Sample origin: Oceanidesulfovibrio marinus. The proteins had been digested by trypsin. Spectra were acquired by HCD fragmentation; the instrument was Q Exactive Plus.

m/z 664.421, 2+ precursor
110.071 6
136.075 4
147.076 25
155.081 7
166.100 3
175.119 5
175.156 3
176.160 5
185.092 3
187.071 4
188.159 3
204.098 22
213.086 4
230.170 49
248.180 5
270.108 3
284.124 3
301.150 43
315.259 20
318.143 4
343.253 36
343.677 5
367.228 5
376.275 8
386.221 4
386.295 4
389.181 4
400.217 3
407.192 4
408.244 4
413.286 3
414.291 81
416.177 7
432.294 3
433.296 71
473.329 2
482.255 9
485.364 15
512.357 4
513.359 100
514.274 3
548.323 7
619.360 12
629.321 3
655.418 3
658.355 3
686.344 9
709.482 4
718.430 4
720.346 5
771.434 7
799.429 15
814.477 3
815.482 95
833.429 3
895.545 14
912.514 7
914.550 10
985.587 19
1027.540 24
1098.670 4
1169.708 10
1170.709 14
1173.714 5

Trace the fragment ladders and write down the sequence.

Taking the precursor at m/z 664.421 with its charge of 2+, we get a neutral mass of 1326.827 Da.

Start at 19.018 (water plus a proton) and follow the y series from the C-terminus:
y1 376.275: +357.257 = K(+229.16)
y2 433.296: +57.021 = G
y3 548.323: +115.027 = D
y4 619.360: +71.037 = A
y5 718.430: +99.070 = V
y6 815.482: +97.052 = P
y7 914.550: +99.068 = V
y8 985.587: +71.037 = A
End of the y ladder to MH+: 342.25 = L/I with the terminal +229.16

b ions, from the N-terminus, starting at a proton (1.007):
b1 343.253: +342.246 = L/I with the terminal +229.16
b2 414.291: +71.038 = A
b3 513.359: +99.068 = V
b5 709.482: +196.123 = maybe P + V; order not shown
b? 895.545: +186.063 = maybe W, or A + D, or E + G; order not shown
From: last b ion; to: whole peptide (MH+ - H2O); difference: 414.28 = maybe G + K(+229.16); order not shown

matched_peptide = (tmt)-IAVPVADGK(tmt); calculated_mass = 1326.828 Da. The ladders do not distinguish L from I.

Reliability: 99%
Ion assignments: internal AD = 187.071; whole tag = 230.170; a_1 = 315.259; b_1 = 343.253; y_1 = 376.275; a_2 = 386.295; y_6++ = 408.244; b_2 = 414.291; y_2 = 433.296; a_3 = 485.364; b_3 = 513.359; y_3 = 548.323; y_4 = 619.360; prec-H2O++ = 655.418; b_5 = 709.482; y_5 = 718.430; y_6 = 815.482; b_7 = 895.545; y_7 = 914.550; y_8 = 985.587
Probable co-eluting peptide: (tmt)-HDFGLIDPGQ, charge 2, m/z 664.35; its peaks: y_1 = 147.076; y_2 = 204.098; y_3 = 301.150; y_4 = 416.177; b_2 = 482.255; b_3 = 629.321; b_4 = 686.344; b_5 = 799.429; b_6 = 912.514; b_7 = 1027.540